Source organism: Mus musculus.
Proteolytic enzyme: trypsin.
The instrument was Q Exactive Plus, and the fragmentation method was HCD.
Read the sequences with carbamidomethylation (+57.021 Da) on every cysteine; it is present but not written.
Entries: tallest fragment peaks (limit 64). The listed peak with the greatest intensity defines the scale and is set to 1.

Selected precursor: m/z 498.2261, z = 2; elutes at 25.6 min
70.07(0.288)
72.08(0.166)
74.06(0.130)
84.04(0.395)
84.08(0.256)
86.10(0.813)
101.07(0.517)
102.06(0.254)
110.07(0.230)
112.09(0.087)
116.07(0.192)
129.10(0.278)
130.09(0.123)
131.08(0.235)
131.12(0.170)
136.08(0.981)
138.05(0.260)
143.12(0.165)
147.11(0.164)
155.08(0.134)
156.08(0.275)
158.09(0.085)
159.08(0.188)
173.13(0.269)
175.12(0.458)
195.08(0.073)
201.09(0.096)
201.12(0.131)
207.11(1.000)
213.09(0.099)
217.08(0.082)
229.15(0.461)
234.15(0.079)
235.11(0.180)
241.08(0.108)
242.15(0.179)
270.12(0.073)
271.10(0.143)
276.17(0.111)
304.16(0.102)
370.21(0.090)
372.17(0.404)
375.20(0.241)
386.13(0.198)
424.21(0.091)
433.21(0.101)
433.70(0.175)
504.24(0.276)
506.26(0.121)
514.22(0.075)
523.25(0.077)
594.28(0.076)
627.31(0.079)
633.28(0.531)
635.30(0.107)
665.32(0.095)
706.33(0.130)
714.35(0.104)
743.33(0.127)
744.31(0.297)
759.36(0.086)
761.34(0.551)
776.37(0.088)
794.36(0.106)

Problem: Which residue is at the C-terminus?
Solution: Arginine, written R.

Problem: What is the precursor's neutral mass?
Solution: 994.438 Da, the result of (m/z minus 1.00728) times 2.

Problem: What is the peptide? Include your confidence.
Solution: {"AYQEEAER": 0.99}

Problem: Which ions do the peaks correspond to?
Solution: y1 = 175.12 | y2 = 304.16 | y3 = 375.20 | y4 = 504.24 | y5 = 633.28 | y6 = 761.34 | b2 = 235.11 | y1-NH3 = 158.09 | y6-H2O = 743.33 | y6-NH3 = 744.31 | y6-H2O++ = 372.17 | a2 = 207.11 | immonium E-H2O = 84.04 | immonium Q = 101.07 | immonium E = 102.06 | immonium R-NH3 = 112.09 | immonium Y = 136.08

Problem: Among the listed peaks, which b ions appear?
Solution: b2.

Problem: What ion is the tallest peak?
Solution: m/z 207.11 corresponds to a2, i.e. the first 2 residues (AY), charge 1+, minus CO.

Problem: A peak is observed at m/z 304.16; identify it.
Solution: m/z 304.16 is identified as y2, representing the last 2 residues (ER), charge 1+.